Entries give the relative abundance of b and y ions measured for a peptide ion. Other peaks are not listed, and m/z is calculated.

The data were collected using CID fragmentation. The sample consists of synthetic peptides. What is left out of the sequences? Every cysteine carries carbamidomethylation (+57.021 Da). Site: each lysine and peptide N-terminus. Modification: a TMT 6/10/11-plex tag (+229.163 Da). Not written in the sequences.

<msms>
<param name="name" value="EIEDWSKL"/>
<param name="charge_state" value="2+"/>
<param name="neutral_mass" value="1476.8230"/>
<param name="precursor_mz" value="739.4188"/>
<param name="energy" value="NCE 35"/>
<mz_array>359.213 472.297 489.360 560.316 576.392 601.339 673.871 716.366 762.471 877.498 902.446 989.478 1006.541 1119.625</mz_array>
<intensity_array>17 13 11 3 15 21 70 100 83 17 7 8 18 15</intensity_array>
<label>"b1" "b2" "y2" "y7^2" "y3" "b3" "b7^2" "b4" "y4" "y5" "b5" "b6" "y6" "y7"</label>
</msms>

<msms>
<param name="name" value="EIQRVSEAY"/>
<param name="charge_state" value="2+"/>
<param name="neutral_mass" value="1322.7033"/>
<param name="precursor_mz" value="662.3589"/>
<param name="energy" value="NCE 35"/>
<mz_array>253.118 359.213 378.732 428.266 469.193 471.782 472.297 536.303 568.261 571.822 600.355 724.362 756.457 852.421 855.525 942.557 965.505 1071.600 1142.637</mz_array>
<intensity_array>4 20 21 5 1 8 19 100 2 60 16 5 4 8 2 3 23 4 3</intensity_array>
<label>"y2" "b1" "b4^2" "b5^2" "y4" "b6^2" "b2" "b7^2" "y5" "b8^2" "b3" "y6" "b4" "y7" "b5" "b6" "y8" "b7" "b8"</label>
</msms>

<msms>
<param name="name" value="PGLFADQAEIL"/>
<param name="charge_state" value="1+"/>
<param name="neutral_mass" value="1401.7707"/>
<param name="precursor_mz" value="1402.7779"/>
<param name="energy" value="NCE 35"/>
<mz_array>497.328 644.397 715.434 830.461 958.520 1029.557 1158.599 1271.683</mz_array>
<intensity_array>8 14 11 79 29 31 97 100</intensity_array>
<label>"b3" "b4" "b5" "b6" "b7" "b8" "b9" "b10"</label>
</msms>